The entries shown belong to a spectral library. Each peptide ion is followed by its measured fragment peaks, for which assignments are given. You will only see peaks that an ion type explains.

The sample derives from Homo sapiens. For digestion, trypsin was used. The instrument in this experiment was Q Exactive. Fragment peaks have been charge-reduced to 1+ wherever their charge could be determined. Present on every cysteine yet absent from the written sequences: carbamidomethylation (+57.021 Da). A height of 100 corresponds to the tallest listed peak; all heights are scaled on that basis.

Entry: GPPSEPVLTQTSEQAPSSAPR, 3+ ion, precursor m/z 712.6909
155.081 | 19 [b2];
175.119 | 7 [y1];
212.103 | 4 [internal-TQ-H2O];
230.111 | 6 [internal-TQ];
255.146 | 5 [y2-NH3];
272.172 | 5 [y2];
430.240 | 5 [y4];
450.196 | 5 [b5-H2O];
468.207 | 23 [b5];
517.273 | 8 [y5];
614.325 | 100 [y6];
664.320 | 4 [b7];
685.367 | 25 [y7];
777.414 | 7 [b8];
813.417 | 8 [y8];
1029.486 | 4 [y10]
Reliability: 99%

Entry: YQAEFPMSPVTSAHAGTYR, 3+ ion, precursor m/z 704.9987
157.097 | 4 [internal-SP-CO];
169.134 | 7 [internal-PV-CO];
173.092 | 4 [internal-AE-CO];
173.128 | 4 [internal-VT-CO];
175.119 | 15 [y1];
185.093 | 5 [internal-SP];
197.128 | 12 [internal-PV];
200.103 | 13 [internal-QA];
201.087 | 26 [internal-AE];
201.105 | 32 [internal-PM-CO];
201.124 | 8 [internal-VT];
229.099 | 36 [internal-PM];
245.129 | 7 [internal-FP];
249.121 | 4 [internal-EF-CO];
264.135 | 4 [a2];
275.103 | 35 [b2-NH3];
277.117 | 6 [internal-EF];
292.128 | 100 [b2];
298.122 | 13 [internal-PMS-H2O];
316.131 | 46 [internal-PMS];
329.145 | 4 [internal-QAE];
348.155 | 15 [internal-AEF];
363.165 | 28 [b3];
385.205 | 5 [internal-SPVT];
492.210 | 5 [b4];
496.249 | 11 [y4];
567.286 | 17 [y5];
615.300 | 4 [y12-NH3^2+];
623.806 | 5 [y12^2+];
680.336 | 21 [y13-H2O^2+];
775.384 | 7 [y7];
862.417 | 24 [y8];
963.465 | 41 [y9];
1062.542 | 5 [y10];
1159.585 | 98 [y11];
1246.627 | 34 [y12];
1377.656 | 12 [y13];
1474.708 | 25 [y14]
Reliability: 99%

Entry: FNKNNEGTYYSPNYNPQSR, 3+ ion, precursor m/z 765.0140
159.076 | 1 [internal-GT];
175.119 | 4 [y1];
184.108 | 1 [internal-PN-CO];
212.103 | 13 [internal-PN];
223.108 | 2 [internal-YS-CO];
226.118 | 3 [internal-PQ];
244.134 | 2 [y4^2+];
251.102 | 3 [internal-YS];
262.118 | 3 [b2];
262.151 | 4 [y2];
278.113 | 1 [internal-NY];
299.138 | 5 [internal-YY-CO];
327.133 | 1 [internal-YY];
375.166 | 3 [internal-PNY];
390.210 | 3 [b3];
462.199 | 1 [internal-YSPN];
470.236 | 4 [y4-NH3];
479.723 | 2 [y8-NH3^2+];
487.262 | 30 [y4];
489.210 | 4 [internal-PNYN];
504.255 | 1 [b4];
526.230 | 2 [b9-NH3^2+];
584.276 | 1 [y5-NH3];
601.304 | 20 [y5];
730.312 | 1 [b6-NH3];
747.339 | 3 [b6];
878.409 | 15 [y7];
887.398 | 3 [b8-H2O];
888.389 | 3 [b8-NH3];
905.412 | 4 [b8];
975.463 | 100 [y8];
1045.474 | 2 [y9-NH3];
1062.495 | 33 [y9];
1225.560 | 9 [y10];
1318.563 | 2 [b11]
Reliability: 99%

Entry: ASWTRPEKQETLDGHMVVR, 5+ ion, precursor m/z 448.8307
159.076 | 28 [b2];
159.091 | 63 [Imm-W];
167.093 | 5 [internal-GH-CO];
175.119 | 40 [y1];
195.087 | 14 [internal-GH];
246.124 | 46 [internal-SW-CO];
257.157 | 16 [y2-NH3];
274.118 | 17 [internal-SW];
274.187 | 19 [y2];
355.199 | 7 [internal-PEK];
373.255 | 50 [y3];
454.741 | 10 [y8-H2O^2+];
455.234 | 6 [y8-NH3^2+];
504.295 | 100 [y4];
641.353 | 32 [y5];
694.694 | 5 [y17^3+];
698.376 | 99 [y6];
813.405 | 82 [y7];
926.489 | 47 [y8];
1027.539 | 42 [y9];
1076.538 | 8 [y18-NH3^2+];
1138.566 | 10 [y10-H2O];
1156.578 | 13 [y10];
1877.957 | 44 [y16-H2O];
1895.973 | 95 [y16];
2082.050 | 14 [y17]
Reliability: 99%